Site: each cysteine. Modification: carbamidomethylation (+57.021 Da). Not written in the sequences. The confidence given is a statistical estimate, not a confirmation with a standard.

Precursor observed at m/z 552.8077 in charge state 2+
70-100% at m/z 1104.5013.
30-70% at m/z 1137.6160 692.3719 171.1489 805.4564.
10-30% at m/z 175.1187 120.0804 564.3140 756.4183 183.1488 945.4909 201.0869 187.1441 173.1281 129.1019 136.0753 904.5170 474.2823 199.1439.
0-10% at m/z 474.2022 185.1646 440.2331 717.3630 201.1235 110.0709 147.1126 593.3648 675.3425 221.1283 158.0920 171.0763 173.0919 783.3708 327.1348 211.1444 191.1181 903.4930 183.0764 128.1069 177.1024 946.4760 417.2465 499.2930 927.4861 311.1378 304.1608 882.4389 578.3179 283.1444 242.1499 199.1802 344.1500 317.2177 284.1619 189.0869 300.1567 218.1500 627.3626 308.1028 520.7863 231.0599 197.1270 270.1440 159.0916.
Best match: EAVIQFLER
Match confidence: 99%
PTMs: none
Elemental formula: C50H81N13O15
Backbone bonds with an ion: 7 of 8
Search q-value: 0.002
From protein: Nucleolar pre-ribosomal-associated protein 1 (Urb1, Q571H0)
Taxon: Mus musculus
Precursor neutral mass: 1103.601 Da
Stretches of unproven order: E1-A2
Ion assignments: y5 (692.3719); y6 (805.4564); y1 (175.1187); Imm-F (120.0804); y4 (564.3140); b2 (201.0869); y7 (904.5170); y5-NH3 (675.3425); y1-NH3 (158.0920); a2 (173.0919); b2-H2O (183.0764); y3 (417.2465); y2 (304.1608); b3 (300.1567)

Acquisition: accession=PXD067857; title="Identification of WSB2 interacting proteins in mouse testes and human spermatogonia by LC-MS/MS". The study covers Homo sapiens and Mus musculus. Sample details: material: testis lysate; treatment: anti-WSB2 pull-down. Proteolysis was carried out with trypsin. The experiment used Orbitrap Fusion Lumos as its mass spectrometer. These are deconvoluted peaks, so an ion of higher charge, the precursor included, can appear at its 1+ m/z.